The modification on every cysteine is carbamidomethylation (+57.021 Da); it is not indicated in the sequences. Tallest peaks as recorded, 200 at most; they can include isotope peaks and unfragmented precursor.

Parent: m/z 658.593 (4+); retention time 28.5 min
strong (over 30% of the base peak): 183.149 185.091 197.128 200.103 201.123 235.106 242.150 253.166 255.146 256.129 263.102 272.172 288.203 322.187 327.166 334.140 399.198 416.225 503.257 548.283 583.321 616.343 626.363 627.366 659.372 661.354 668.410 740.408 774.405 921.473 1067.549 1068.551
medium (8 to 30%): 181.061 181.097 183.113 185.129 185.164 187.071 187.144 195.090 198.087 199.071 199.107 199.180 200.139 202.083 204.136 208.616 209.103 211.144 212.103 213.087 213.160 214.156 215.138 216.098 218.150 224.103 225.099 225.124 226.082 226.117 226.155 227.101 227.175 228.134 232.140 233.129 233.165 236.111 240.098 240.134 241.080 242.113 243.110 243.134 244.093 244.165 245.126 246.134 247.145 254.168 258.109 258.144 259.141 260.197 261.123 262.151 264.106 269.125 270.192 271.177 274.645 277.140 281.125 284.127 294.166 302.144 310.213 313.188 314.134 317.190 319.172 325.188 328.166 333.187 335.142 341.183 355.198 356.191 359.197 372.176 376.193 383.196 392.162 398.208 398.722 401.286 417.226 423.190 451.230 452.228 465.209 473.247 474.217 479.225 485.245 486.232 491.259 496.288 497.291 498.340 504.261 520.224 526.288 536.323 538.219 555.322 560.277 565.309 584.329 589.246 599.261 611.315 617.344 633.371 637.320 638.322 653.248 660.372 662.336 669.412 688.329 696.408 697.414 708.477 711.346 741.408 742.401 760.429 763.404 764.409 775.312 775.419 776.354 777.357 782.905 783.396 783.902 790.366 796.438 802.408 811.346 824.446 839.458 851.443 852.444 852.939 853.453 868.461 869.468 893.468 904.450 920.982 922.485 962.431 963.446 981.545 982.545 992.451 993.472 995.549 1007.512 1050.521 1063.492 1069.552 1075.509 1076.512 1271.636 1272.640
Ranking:
  IRPESLQGADHRPYTFFISPGSR [firm]
Modifications: none
Protein match: Polycystin-1 (PKD1, P98161)
Protein positions: 2963-2985
Neutral mass: 2630.343 Da
Peak identities: 200.103 is y4-NH3++ | 208.616 is y4++ | 224.103 is internal-SPG-H2O | 240.134 is b4-NH3++ | 242.113 is internal-SPG | 244.093 is internal-GAD | 245.126 is y2-NH3 | 253.166 is b2-NH3 | 254.168 is b2-NH3 iso1 | 262.151 is y2 | 270.192 is b2 | 302.144 is y3-NH3 | 314.134 is internal-PES | 319.172 is y3 | 355.198 is internal-ISPG | 399.198 is y4-NH3 | 416.225 is y4 | 417.226 is internal-RPY | 485.245 is y5-H2O | 486.232 is y5-NH3 | 496.288 is b4 | 497.291 is b4 iso1 | 503.257 is y5 | 504.261 is y5 iso1 | 555.322 is a5 | 565.309 is b5-H2O | 583.321 is b5 | 584.329 is b5 iso1 | 616.343 is y6 | 617.344 is y6 iso1 | 668.410 is a6 | 669.412 is a6 iso1 | 696.408 is b6 | 697.414 is b6 iso1 | 763.404 is y7 | 764.409 is y7 iso1 | 782.905 is y13++ | 802.408 is b14-NH3++ | 904.450 is y16++ | 1050.521 is b10-NH3 | 1067.549 is b10 | 1068.551 is b10 iso1 | 1069.552 is b10 iso2 | 1271.636 is y11 | 1272.640 is y11 iso1

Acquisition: Material from Homo sapiens was analysed. Recorded for this sample: material: urinary exosomes. Protease for the digest: trypsin. Spectra were acquired by HCD fragmentation.